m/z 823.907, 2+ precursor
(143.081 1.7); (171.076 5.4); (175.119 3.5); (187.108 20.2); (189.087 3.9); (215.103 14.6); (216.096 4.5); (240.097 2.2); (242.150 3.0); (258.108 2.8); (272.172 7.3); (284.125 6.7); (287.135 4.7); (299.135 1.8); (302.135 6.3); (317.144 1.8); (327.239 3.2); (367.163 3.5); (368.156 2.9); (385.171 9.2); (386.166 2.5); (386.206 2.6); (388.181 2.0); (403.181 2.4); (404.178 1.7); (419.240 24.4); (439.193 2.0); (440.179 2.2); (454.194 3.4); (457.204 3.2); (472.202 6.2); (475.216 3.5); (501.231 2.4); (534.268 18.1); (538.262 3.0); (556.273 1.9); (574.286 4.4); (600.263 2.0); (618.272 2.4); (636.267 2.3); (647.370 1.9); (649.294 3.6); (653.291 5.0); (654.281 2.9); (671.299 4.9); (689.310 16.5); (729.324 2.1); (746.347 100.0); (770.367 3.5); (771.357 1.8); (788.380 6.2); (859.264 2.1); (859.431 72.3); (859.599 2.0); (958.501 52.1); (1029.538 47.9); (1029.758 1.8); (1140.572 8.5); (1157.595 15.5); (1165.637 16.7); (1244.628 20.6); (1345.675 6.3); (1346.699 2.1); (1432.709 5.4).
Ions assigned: y1+ +R at 175.119, y2+ +P at 272.172, y3+ +F at 419.240, y4+ +D at 534.268, y5+ +D at 649.294, y6+ +P at 746.347, y7+ +L at 859.431, y8+ +V at 958.501, y9+ +A at 1029.538, y10+ +Q at 1157.595, y11+ +S at 1244.628, y12+ +T at 1345.675, y13+ +S at 1432.709, b2+ +DV at 215.103, b3+ +S at 302.135, b4+ +T at 403.181, b6+ +SQ at 618.272, b7+ +A at 689.310, b8+ +V at 788.380, y6-NH3+ at 729.324, y10-NH3+ at 1140.572, b3-H2O+ at 284.125, b4-H2O+ at 385.171, b5-H2O+ at 472.202, b6-H2O+ at 600.263, b7-H2O+ at 671.299, b8-H2O+ at 770.367, b8-NH3+ at 771.357, a2+ at 187.108, internal ST-H2O at 171.076, internal ST at 189.087, internal SQ at 216.096, internal SQA at 287.135, internal TSQ-H2O at 299.135, internal TSQ at 317.144, internal SQAV at 386.206, internal TSQA at 388.181, internal STSQ at 404.178
Ranking:
1. DVSTSQAVLPDDFPR, probability 0.99
Chemical formula: C71H111N19O26 | Monoisotopic mass: 1645.7948 Da | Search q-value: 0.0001 | Species: Mus musculus | Measured neutral mass: 1645.799 Da

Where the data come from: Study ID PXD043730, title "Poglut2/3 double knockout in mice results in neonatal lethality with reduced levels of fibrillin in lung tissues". Sample from Mus musculus. The protease used was trypsin. Fragmentation: HCD; instrument: Q Exactive.